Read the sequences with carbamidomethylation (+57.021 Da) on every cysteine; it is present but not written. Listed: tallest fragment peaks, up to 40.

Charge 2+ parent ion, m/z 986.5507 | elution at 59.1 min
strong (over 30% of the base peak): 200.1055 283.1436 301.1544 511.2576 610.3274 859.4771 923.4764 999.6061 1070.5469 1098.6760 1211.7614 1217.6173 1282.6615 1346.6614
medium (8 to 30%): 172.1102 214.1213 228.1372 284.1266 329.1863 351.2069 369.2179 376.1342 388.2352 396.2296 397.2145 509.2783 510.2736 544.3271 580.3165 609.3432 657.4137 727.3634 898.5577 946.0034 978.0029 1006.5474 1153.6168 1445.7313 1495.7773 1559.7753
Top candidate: NNM(+15.99)ANSLLVTGAILGVNVR
How sure: very likely
PTMs: oxidation on M3; Chemical formula: C83H146N26O27S; Calculated monoisotopic mass: 1971.0571 Da; Cleavages seen: 8 of 18; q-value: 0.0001
Peaks accounted for: 376.1342 -> b3 | 388.2352 -> y3 | 544.3271 -> y5 | 657.4137 -> y6 | 898.5577 -> y9 | 999.6061 -> y10 | 1098.6760 -> y11 | 1211.7614 -> y12
Another precursor seems to contribute: QATINVEFFPVM(+15.99)AGSAFK (2+, m/z 987.01): 200.1055 -> b2 | 301.1544 -> b3 | 509.2783 -> y5 | 580.3165 -> y6 | 923.4764 -> y9 | 1070.5469 -> y10 | 1217.6173 -> y11 | 1346.6614 -> y12 | 1445.7313 -> y13 | 1559.7753 -> y14

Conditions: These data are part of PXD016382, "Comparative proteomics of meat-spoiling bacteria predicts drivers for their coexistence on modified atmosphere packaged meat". Experimental condition: material: bacterial cells; medium: meat simulation medium; time: exponential growth phase. Peptides were generated by digestion with trypsin. Instrument and fragmentation method: Q Exactive HF-X, HCD.